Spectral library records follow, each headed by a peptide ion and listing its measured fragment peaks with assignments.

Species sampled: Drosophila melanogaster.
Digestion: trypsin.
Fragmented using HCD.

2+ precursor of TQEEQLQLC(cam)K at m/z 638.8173
[101.072, 267] [immonium Q]
[104.498, 92]
[104.502, 76]
[110.072, 236]
[119.082, 999]
[129.103, 566] [y1-H2O+]
[129.975, 83]
[130.087, 281] [y1-NH3+]
[133.044, 81] [immonium C(cam)]
[135.069, 83]
[136.076, 187]
[147.113, 354] [y1+]
[148.786, 67]
[157.134, 82]
[157.391, 80]
[171.244, 72]
[175.120, 409]
[195.078, 493]
[202.120, 127] [a2+]
[204.136, 121]
[210.026, 194]
[212.104, 255] [b2-H2O+]
[223.046, 89]
[230.115, 928] [b2+]
[242.151, 103] [internal QL]
[258.109, 147] [internal QE]
[259.093, 96] [internal EE]
[264.665, 80]
[274.124, 89] [internal LC(cam)]
[286.152, 83]
[303.392, 992]
[303.414, 303]
[307.145, 551] [y2+]
[340.630, 87]
[344.161, 112]
[353.184, 119]
[359.157, 262] [b3+]
[369.143, 218] [internal QEE-H2O]
[387.152, 108] [internal QEE]
[420.231, 513] [y3+]
[530.273, 108]
[531.262, 190] [y4-NH3+]
[544.050, 91]
[548.290, 302] [y4+]
[587.540, 87]
[610.370, 268]
[628.298, 117]
[661.373, 394] [y5+]
[674.386, 294]
[769.400, 126]
[772.410, 146] [y6-NH3+]
[789.432, 277] [y6+]
[918.475, 461] [y7+]
[939.437, 207]
[953.462, 97] [b8-NH3+]
[1029.507, 122] [y8-H2O+]
[1047.519, 996] [y8+]
[1232.208, 96]
[1252.014, 86]
Chance of being right: 99%

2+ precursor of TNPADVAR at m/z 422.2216
[110.072, 19]
[113.035, 72]
[127.051, 13]
[128.082, 10]
[129.066, 198]
[129.103, 39]
[130.087, 60]
[141.103, 74] [internal PA-CO]
[144.077, 24]
[147.113, 37]
[153.066, 12]
[157.097, 12]
[158.093, 11] [y1-NH3+]
[169.098, 59] [internal PA]
[171.077, 105]
[172.072, 43]
[175.108, 25]
[175.119, 94] [y1+]
[181.061, 69]
[185.093, 18]
[185.166, 88]
[186.124, 11]
[188.104, 63] [a2+]
[198.088, 33] [b2-H2O+]
[199.072, 108] [b2-NH3+]
[200.104, 11]
[203.103, 11]
[204.135, 13]
[210.026, 161]
[212.022, 61]
[213.160, 16]
[216.099, 247] [b2+]
[229.131, 16] [y2-NH3+]
[246.157, 39] [y2+]
[246.182, 18]
[268.130, 13]
[284.125, 61] [internal PAD]
[296.125, 16] [b3-NH3+]
[303.397, 33]
[305.182, 29]
[314.675, 271] [y6++]
[337.692, 11]
[345.226, 184] [y3+]
[351.689, 20]
[354.670, 36]
[355.198, 18]
[383.194, 27] [internal PADV]
[443.226, 11] [y4-NH3+]
[454.230, 16] [internal PADVA]
[460.253, 211] [y4+]
[474.276, 66]
[499.255, 10]
[517.263, 94]
[531.291, 253] [y5+]
[610.331, 17] [y6-H2O+]
[611.317, 29] [y6-NH3+]
[617.364, 15]
[628.344, 999] [y6+]
[632.291, 54]
[702.372, 26]
[745.375, 12]
[753.358, 19]
[801.439, 10]
Chance of being right: 99%

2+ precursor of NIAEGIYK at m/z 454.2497
[104.054, 78]
[110.072, 284]
[120.081, 233]
[129.103, 414] [y1-H2O+]
[130.087, 165] [y1-NH3+]
[136.076, 279] [immonium Y]
[141.103, 119]
[143.118, 171]
[147.113, 272] [y1+]
[155.118, 215]
[156.077, 433]
[158.093, 103]
[165.055, 51]
[166.109, 174]
[167.115, 245]
[171.113, 68]
[175.120, 731]
[182.082, 80]
[183.114, 218]
[183.150, 322]
[195.107, 82]
[196.114, 122]
[200.140, 999] [a2+]
[201.088, 60]
[210.739, 181]
[211.145, 170]
[226.120, 53]
[227.115, 210]
[228.135, 205] [b2+]
[233.165, 55]
[243.146, 75]
[246.127, 57]
[251.122, 82]
[252.126, 167]
[258.109, 119] [internal AEG]
[265.119, 65]
[269.107, 52]
[272.173, 241]
[280.120, 88]
[303.399, 54]
[305.162, 81]
[306.165, 132]
[310.177, 391] [y2+]
[341.158, 102]
[343.198, 114]
[352.127, 62]
[356.741, 510]
[371.194, 69] [internal IAEG]
[389.252, 107]
[398.149, 52]
[402.219, 55]
[419.195, 145]
[437.208, 131]
[438.272, 63]
[480.283, 146] [y4+]
[502.337, 363]
[566.369, 68]
[591.316, 60] [y5-H2O+]
[609.327, 112] [y5+]
[615.422, 199]
[680.365, 661] [y6+]
[712.475, 522]
[803.432, 59]
[884.488, 101]
Chance of being right: 98%